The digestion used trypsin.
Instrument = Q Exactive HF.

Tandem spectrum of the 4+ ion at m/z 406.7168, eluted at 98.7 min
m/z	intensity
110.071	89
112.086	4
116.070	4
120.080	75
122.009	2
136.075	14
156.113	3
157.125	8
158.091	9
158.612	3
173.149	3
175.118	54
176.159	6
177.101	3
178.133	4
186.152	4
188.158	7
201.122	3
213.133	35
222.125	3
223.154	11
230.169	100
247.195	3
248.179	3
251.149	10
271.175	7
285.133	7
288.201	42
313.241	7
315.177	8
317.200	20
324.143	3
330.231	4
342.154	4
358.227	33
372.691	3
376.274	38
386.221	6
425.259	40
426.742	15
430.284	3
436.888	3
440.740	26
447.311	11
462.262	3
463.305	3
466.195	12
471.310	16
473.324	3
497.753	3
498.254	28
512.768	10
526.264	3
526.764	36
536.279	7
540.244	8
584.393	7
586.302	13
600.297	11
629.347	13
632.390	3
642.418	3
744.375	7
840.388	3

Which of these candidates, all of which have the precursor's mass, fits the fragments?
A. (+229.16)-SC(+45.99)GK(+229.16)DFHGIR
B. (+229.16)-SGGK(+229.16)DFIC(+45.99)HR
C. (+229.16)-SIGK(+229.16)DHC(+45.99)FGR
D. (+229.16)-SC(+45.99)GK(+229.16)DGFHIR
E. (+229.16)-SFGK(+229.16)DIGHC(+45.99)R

Chosen: D ((+229.16)-SC(+45.99)GK(+229.16)DGFHIR). Matched b and y ions: 10 for A, 2 for B, 3 for C, 14 for D and 2 for E.

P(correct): 0.99
Peak annotations: 110.071 H immonium, 112.086 R-NH3 immonium, 120.080 F immonium, 158.091 y1-NH3, 175.118 y1, 213.133 y3^2, 223.154 int(HI-CO), 230.169 tag ion, 251.149 int(HI), 271.175 y2-NH3, 285.133 int(FH), 288.201 y2, 315.177 y5^2, 317.200 b1, 342.154 int(GFH), 372.691 y6^2, 425.259 y3, 440.740 b4^2, 466.195 b2, 498.254 b5^2, 526.764 b6^2, 600.297 b7^2, 629.347 y5, 744.375 y6